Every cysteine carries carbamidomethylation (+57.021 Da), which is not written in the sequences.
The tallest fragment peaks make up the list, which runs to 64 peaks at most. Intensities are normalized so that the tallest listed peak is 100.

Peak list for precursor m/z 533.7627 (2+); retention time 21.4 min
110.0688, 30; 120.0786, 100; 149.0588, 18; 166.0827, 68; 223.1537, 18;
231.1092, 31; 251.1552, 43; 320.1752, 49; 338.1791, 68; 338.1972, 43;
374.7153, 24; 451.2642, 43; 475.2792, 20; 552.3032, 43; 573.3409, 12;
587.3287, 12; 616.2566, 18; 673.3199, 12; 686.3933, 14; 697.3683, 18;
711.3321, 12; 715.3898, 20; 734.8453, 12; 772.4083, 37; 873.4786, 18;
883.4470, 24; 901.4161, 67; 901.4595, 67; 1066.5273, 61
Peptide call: SLHLTYGEF
Chance of being right: 0.99
Other contenders: none
Modified residues: none | Precursor error: -2.1 ppm | Explained intensity: 66% | Observed mass: 1065.511 Da | Specificity: one end was not made by the enzyme
Peak identities:
120.0786  imm F
338.1791  b3
166.0827  y1
901.4595  b8
1066.5273  p
320.1752  b3-H2O
451.2642  b4
552.3032  b5
772.4083  b7
110.0688  imm H
883.4470  b8-H2O
715.3898  b6
616.2566  y5
697.3683  b6-H2O
711.3321  y6-H2O

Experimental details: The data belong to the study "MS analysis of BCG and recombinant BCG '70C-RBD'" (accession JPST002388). The sample: organism: Mycobacterium bovis BCG; medium: Sauton medium; extract: SDS-PAGE gel band, in-gel trypsin digest. Cleavage enzyme: trypsin. The instrument in this experiment was TripleTOF 5600.